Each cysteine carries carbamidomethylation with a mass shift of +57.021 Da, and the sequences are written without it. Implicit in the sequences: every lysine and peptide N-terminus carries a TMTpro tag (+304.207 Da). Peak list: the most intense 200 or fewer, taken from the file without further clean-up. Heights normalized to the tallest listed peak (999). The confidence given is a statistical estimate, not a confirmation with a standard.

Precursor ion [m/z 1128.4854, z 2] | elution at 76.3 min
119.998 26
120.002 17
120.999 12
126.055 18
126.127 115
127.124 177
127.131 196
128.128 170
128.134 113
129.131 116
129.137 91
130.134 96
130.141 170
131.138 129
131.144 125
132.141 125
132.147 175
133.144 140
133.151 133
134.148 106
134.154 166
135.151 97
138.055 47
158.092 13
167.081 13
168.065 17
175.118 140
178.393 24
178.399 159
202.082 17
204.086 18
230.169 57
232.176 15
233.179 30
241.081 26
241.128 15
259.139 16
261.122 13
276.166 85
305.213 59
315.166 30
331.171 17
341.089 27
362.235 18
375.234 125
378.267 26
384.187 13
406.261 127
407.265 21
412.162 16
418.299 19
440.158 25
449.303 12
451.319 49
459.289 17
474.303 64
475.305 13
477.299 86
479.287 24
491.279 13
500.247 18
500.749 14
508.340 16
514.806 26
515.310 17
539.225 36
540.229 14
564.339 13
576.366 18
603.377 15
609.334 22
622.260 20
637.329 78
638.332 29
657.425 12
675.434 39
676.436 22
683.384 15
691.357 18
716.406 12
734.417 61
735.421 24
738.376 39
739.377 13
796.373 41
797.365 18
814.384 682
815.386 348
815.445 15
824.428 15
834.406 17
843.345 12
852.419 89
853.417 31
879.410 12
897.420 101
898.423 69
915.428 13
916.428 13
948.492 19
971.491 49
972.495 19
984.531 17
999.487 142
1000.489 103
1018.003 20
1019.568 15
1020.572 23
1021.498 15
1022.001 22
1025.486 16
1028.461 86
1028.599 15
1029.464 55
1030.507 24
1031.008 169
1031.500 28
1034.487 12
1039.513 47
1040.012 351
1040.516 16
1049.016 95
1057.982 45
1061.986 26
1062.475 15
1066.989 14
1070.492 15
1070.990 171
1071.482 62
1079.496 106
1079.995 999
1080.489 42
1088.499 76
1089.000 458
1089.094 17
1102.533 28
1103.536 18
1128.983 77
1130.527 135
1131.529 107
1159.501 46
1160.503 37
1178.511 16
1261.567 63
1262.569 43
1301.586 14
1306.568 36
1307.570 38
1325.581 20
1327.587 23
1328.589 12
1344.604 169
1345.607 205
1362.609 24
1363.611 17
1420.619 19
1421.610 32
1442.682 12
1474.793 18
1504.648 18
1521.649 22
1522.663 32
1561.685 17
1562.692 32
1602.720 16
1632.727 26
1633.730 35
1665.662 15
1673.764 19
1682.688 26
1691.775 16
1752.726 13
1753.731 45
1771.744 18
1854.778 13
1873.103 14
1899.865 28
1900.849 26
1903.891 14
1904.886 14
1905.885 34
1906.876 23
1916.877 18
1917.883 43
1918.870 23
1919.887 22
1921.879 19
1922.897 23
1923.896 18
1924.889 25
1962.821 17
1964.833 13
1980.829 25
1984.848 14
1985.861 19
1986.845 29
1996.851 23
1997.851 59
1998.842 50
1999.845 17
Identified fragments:
ion	m/z
y1	175.118
y2	276.166
y3	375.234
y4	474.303
y6	814.384
b1	406.261
b2	477.299
b3	637.329
b4	738.376
b5	852.419
b6	999.487
b7	1130.527
b8	1261.567
y1-NH3	158.092
y2-NH3	259.139
y6-H2O	796.373
y6-NH3	797.365
y7-H3PO4	897.420
y8-H3PO4	1028.461
y9-H3PO4	1159.501
y10-H3PO4	1306.568
y11-H3PO4	1420.619
y14-H3PO4	1752.726
b2-H2O	459.289
b5-H2O	834.406
b9-H3PO4	1344.604
a1	378.267
a2	449.303
a3	609.334
a5	824.428
a6	971.491
a7	1102.533
precursor-H3PO4(2+)	1079.496
int PY(+79.97)V	440.158
int PY(+79.97)VV	539.225
tag ion	305.213
tag reporter	126.127
tag reporter	127.124
tag reporter	127.131
tag reporter	128.128
tag reporter	128.134
tag reporter	129.131
tag reporter	129.137
tag reporter	130.134
tag reporter	130.141
tag reporter	131.138
tag reporter	131.144
tag reporter	132.141
tag reporter	132.147
tag reporter	133.144
tag reporter	133.151
tag reporter	134.148
tag reporter	134.154
tag reporter	135.151
b1 13C	407.265
y4 13C	475.305
int PY(+79.97)VV 13C	540.229
b3 13C	638.332
b4 13C	739.377
y6 13C	815.386
b5 13C	853.417
y7-H3PO4 13C	898.423
a6 13C	972.495
b6 13C	1000.489
y8-H3PO4 13C	1029.464
a7 13C	1103.536
b7 13C	1131.529
y9-H3PO4 13C	1160.503
b8 13C	1262.569
y10-H3PO4 13C	1307.570
b9-H3PO4 13C	1345.607
y11-H3PO4 13C	1421.610
Candidate: TACTNFMMT(+79.97)PY(+79.97)VVTR
Confidence: 99%
PTMs: phosphorylation on T9 and phosphorylation on Y11; Molecular formula: C85[13C]7H149N21[15N]2O32P2S3; Calculated monoisotopic mass: 2254.9552 Da; Matched intensity: 55%; Cleavages seen: 13 of 14; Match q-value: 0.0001; Protein match: Mitogen-activated protein kinase 9 (MAPK9, P45984); Taxon: Homo sapiens; Observed mass: 2254.956 Da; Order not fixed by the main ion series: P10-Y11

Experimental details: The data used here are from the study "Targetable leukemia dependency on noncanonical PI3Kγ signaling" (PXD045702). Species of origin: Homo sapiens. Sample conditions: extract: phosphopeptide enrichment (Fe-NTA). For digestion, trypsin was used. Data were collected with HCD fragmentation on Orbitrap Fusion Lumos.